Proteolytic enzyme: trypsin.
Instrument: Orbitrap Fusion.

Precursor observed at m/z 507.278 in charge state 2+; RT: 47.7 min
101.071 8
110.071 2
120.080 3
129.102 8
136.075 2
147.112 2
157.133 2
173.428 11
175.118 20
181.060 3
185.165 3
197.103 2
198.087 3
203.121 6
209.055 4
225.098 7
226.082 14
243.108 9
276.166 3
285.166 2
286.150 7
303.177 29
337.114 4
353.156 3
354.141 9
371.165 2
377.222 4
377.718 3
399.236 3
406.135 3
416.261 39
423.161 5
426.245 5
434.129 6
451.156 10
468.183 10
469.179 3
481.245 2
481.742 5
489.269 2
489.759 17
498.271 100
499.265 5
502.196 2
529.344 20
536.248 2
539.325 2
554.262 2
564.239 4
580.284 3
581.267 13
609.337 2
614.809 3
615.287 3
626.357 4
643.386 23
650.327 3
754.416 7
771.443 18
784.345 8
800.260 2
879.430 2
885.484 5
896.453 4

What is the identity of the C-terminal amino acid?
It is arginine (R).

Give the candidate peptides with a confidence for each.
QNQNLLQR - 0.99

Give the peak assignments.
498.27: precursor-H2O(2+)
416.26: y3
303.18: y2
643.39: y5
175.12: y1
529.34: y4
771.44: y6
226.08: b2-NH3
581.27: b5-NH3
468.18: b4-NH3
243.11: b2
354.14: b3-NH3
101.07: a1
225.10: b2-H2O
754.42: y6-NH3
286.15: y2-NH3
885.48: y7
626.36: y5-NH3
580.28: b5-H2O
353.16: b3-H2O
399.24: y3-NH3
371.17: b3
285.17: y2-H2O

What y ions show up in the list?
y1, y2, y3, y4, y5, y6 and y7.

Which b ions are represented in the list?
b2 and b3.